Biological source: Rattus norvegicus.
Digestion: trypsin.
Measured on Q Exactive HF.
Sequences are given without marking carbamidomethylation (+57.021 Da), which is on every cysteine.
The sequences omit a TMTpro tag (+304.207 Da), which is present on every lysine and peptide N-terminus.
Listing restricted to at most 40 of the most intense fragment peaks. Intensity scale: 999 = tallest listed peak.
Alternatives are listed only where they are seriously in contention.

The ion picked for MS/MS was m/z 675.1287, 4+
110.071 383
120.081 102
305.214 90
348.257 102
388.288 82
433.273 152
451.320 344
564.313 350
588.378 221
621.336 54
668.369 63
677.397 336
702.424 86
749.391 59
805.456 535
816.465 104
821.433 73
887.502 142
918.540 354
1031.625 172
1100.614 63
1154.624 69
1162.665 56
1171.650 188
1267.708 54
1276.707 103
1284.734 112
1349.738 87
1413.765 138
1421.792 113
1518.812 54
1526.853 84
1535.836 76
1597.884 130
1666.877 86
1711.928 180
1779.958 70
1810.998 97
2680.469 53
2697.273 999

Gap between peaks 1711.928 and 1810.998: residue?
Measured gap 99.070 versus residue mass 99.068: a match to valine (V).

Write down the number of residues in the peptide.
18 residues in total.

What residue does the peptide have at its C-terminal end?
Lysine [K].

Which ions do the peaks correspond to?
* 451.32 = y1 +K
* 588.38 = y2 +H
* 702.42 = y3 +N
* 816.47 = y4 +N
* 887.50 = y5 +A
* 1100.61 = y7 +NV
* 1171.65 = y8 +A
* 1284.73 = y9 +L
* 1421.79 = y10 +H
* 1535.84 = y11 +N
* 1666.88 = y12 +M
* 1779.96 = y13 +L
* 433.27 = b1 +Q
* 564.31 = b2 +M
* 677.40 = b3 +L
* 805.46 = b4 +Q
* 918.54 = b5 +L
* 1031.63 = b6 +L
* 1162.67 = b7 +M
* 1276.71 = b8 +N
* 1413.77 = b9 +H
* 1526.85 = b10 +L
* 1597.88 = b11 +A
* 1711.93 = b12 +N
* 1811.00 = b13 +V
* 1154.62 = y8-NH3
* 1267.71 = y9-NH3
* 1518.81 = y11-NH3
* 110.07 = Imm-H
* 305.21 = intact tag

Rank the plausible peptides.
QMLQLLMNHLANVANNHK
Estimated probability: 99%

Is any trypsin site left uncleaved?
No missed cleavages.